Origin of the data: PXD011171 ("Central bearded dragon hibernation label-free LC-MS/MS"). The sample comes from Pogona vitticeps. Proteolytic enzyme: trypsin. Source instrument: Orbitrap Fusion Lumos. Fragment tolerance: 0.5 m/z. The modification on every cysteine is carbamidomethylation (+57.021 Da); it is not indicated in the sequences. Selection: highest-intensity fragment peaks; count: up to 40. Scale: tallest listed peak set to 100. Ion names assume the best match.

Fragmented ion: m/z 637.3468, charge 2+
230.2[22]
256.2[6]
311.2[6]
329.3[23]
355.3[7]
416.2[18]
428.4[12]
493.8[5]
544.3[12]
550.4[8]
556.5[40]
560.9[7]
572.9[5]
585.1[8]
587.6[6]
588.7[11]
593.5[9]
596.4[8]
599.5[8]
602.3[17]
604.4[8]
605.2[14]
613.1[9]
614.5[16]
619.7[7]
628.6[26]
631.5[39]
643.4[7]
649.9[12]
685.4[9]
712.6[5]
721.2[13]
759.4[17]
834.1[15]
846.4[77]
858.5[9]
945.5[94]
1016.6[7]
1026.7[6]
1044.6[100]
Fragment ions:
  230.2 b2
  311.2 b3-H2O
  329.3 b3
  416.2 y4
  428.4 b4
  544.3 y5
  550.4 b11^2+
  628.6 precursor-H2O^2+
  631.5 y6
  643.4 b6
  759.4 y7
  846.4 y8
  858.5 b8
  945.5 y9
  1026.7 y10-H2O
  1044.6 y10
Sequences that fit:
#1 TKVVSQSQPGSR: 99%
Mods: none | Formula: C52H92N18O19 | Calculated monoisotopic mass: 1272.6786 Da | Precursor error: +0.3 ppm | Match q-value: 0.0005 | Order taken from the database: T1-K2, P9-S11